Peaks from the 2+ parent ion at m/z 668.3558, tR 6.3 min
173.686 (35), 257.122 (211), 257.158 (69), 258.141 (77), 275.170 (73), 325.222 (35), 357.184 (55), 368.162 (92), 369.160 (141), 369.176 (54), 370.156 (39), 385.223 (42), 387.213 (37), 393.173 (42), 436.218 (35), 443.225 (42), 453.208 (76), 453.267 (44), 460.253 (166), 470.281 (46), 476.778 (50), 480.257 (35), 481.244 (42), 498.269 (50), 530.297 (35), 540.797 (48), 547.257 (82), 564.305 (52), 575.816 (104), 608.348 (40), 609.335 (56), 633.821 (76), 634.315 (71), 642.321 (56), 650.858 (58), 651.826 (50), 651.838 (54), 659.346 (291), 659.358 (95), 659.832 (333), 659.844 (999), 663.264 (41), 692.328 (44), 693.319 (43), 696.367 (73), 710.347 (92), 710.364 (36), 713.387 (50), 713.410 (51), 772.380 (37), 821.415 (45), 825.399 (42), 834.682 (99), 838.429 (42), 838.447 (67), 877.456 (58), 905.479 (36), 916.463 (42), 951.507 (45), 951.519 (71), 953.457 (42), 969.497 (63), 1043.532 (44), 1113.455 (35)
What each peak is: 275.170 y2 +QK, 460.253 y4 +GQ, 710.347 y6 +SY, 838.447 y7 +K, 951.519 y8 +L, 575.816 y10++ +AQ, 257.122 b3 +QGA, 498.269 b5 +QL, 713.387 b7 +KS, 258.141 y2-NH3, 443.225 y4-NH3, 692.328 y6-H2O, 693.319 y6-NH3, 821.415 y7-NH3, 368.162 b4-NH3, 480.257 b5-H2O, 481.244 b5-NH3, 608.348 b6-H2O, 609.335 b6-NH3, 696.367 b7-NH3, 916.463 b9-NH3, 1043.532 b10-H2O, 659.346 parent-H2O++, 659.844 parent-NH3++, 436.218 internal-KSYG
ID: QGAQLKSYGQQK, 0.99
Mods: none
Elemental formula: C57H94N18O19
Theoretical neutral mass: 1334.6943 Da
Mass error: +2.1 ppm
Intensity explained: 55%
Bonds covered: 8 of 11
Neutral mass: 1334.697 Da

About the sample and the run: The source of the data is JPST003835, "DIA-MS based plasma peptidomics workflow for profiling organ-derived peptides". Taxon: Mus musculus. Conditions of this sample: material: muscle; extract: endogenous peptide extract. Which protease was used? None; the peptides were measured undigested. Instrument used: timsTOF HT.